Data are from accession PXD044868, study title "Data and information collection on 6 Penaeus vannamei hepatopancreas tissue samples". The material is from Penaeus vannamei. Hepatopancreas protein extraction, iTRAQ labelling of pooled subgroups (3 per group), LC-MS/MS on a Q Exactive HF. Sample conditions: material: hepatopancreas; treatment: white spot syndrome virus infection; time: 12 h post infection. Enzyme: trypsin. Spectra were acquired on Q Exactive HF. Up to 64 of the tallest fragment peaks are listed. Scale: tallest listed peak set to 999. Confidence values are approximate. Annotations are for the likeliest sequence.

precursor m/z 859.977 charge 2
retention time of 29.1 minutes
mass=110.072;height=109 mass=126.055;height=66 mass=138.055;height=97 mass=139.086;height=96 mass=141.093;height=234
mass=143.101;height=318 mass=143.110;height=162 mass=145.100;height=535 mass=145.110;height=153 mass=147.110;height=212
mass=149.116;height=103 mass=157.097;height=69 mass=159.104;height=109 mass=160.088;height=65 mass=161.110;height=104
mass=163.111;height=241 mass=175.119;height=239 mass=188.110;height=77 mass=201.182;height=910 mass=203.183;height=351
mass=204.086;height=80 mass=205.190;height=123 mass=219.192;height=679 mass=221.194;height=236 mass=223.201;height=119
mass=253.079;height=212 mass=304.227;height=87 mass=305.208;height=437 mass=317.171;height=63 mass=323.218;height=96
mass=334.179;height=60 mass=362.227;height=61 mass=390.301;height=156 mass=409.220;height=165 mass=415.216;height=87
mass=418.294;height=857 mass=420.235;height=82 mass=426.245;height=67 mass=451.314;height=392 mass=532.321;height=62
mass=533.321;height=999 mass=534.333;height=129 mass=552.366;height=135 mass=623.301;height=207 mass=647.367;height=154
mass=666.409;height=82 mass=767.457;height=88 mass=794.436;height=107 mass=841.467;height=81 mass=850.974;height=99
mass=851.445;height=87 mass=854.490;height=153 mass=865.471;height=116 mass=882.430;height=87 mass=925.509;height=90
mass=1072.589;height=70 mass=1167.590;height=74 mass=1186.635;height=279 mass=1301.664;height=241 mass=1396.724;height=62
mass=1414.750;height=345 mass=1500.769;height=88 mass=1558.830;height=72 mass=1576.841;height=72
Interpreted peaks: 533.321: b2, 418.294: b1, 451.314: y1, 1186.635: y8, 1301.664: y9, 390.301: a1, 647.367: b3, 854.490: y5, 552.366: y2, 865.471: b5, 794.436: b4, 850.974: parent-H2O²⁺, 767.457: y4, 666.409: y3, 1167.590: b8, 1072.589: y7
Potential peptides:
  [+304.2054]-IN[+0.9840]NFASTNTK[+304.2054] [99%]
Chemical formula: C61[13C]14H123N19[15N]2O24 | Intensity explained: 33% | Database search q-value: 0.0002 | Observed mass: 1717.939 Da